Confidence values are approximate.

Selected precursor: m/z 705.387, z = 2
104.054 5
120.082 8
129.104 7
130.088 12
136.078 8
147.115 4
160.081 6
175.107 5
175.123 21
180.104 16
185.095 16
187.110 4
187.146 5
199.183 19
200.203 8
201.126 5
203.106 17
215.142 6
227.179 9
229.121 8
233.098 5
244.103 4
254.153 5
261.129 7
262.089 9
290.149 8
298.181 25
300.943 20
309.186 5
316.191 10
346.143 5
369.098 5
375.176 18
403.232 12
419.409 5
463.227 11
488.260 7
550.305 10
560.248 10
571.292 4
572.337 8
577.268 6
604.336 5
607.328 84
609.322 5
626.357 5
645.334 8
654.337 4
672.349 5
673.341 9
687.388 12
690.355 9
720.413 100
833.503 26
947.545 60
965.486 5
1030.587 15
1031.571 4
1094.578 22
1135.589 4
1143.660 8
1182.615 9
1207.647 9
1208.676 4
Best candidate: TTLM[+15.9949]NIIGFLDR, probability 99%
Share of listed intensity explained: 78%; Backbone bonds with an ion: 10 of 11; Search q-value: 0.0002; Residues the ladder does not order: none
Peak identities:
104.054 5 imm M
120.082 8 imm F
129.104 7 none
130.088 12 none
136.078 8 none
147.115 4 none
160.081 6 none
175.107 5 a2
175.123 21 y1
180.104 16 none
185.095 16 b2-H2O
187.110 4 none
187.146 5 int TL-CO
199.183 19 int II-CO
200.203 8 none
201.126 5 int LD-CO
203.106 17 b2
215.142 6 int TL
227.179 9 int II
229.121 8 int LD
233.098 5 none
244.103 4 none
254.153 5 none
261.129 7 int LM[+15.9949]
262.089 9 int M[+15.9949]N
290.149 8 y2
298.181 25 b3-H2O
300.943 20 none
309.186 5 none
316.191 10 b3
346.143 5 none
369.098 5 none
375.176 18 int LM[+15.9949]N
403.232 12 y3
419.409 5 none
463.227 11 b4
488.260 7 int LM[+15.9949]NI
550.305 10 y4
560.248 10 b5-NH3
571.292 4 none
572.337 8 y10-CH4SO²⁺
577.268 6 b5
604.336 5 y10²⁺
607.328 84 y5
609.322 5 none
626.357 5 b6-CH4SO
645.334 8 none
654.337 4 none
672.349 5 b6-H2O
673.341 9 b6-NH3
687.388 12 none
690.355 9 b6
720.413 100 y6
833.503 26 y7
947.545 60 y8
965.486 5 none
1030.587 15 y9-CH4SO
1031.571 4 none
1094.578 22 y9
1135.589 4 none
1143.660 8 y10-CH4SO
1182.615 9 none
1207.647 9 y10
1208.676 4 none

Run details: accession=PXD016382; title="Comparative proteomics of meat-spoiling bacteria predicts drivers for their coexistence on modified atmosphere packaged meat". Experimental condition: material: bacterial cells; medium: meat simulation medium; time: exponential growth phase. The proteins underwent trypsin digestion. Acquisition details: instrument Q Exactive HF-X, fragmentation HCD.